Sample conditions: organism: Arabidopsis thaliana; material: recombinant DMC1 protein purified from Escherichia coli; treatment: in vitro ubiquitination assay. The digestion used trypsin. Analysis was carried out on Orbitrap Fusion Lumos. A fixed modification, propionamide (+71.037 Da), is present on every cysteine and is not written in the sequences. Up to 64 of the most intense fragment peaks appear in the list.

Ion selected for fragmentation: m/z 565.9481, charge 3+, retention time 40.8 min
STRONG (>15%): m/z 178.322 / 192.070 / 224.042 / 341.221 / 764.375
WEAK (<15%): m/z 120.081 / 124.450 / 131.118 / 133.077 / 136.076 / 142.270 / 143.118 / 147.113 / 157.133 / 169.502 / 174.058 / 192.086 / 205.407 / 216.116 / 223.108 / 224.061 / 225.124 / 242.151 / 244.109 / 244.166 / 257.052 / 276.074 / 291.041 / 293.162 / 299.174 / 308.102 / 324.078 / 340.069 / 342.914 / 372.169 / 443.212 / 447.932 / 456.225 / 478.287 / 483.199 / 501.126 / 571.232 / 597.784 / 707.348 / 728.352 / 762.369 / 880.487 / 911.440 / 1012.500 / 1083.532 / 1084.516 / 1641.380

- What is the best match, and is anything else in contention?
  LQGWQATFGGGDHPPK
Estimated confidence: 99%

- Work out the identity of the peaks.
  y1 (147.113); y2 (244.166); y3 (341.221); y4 (478.287); y7 (707.348); y8 (764.375); y9 (911.440); y9++ (456.225); y10 (1012.500); y11 (1083.532); b2 (242.151); b3 (299.174); y12-NH3++ (597.784); b2-NH3 (225.124); internal QGW (372.169); F immonium (120.081)

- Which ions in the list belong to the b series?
  b2 and b3.

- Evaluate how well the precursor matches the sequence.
  The m/z should be 565.9461 in theory, so the error is +3.5 ppm.

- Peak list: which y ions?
  y1, y2, y3, y4, y7, y8, y9, y10 and y11.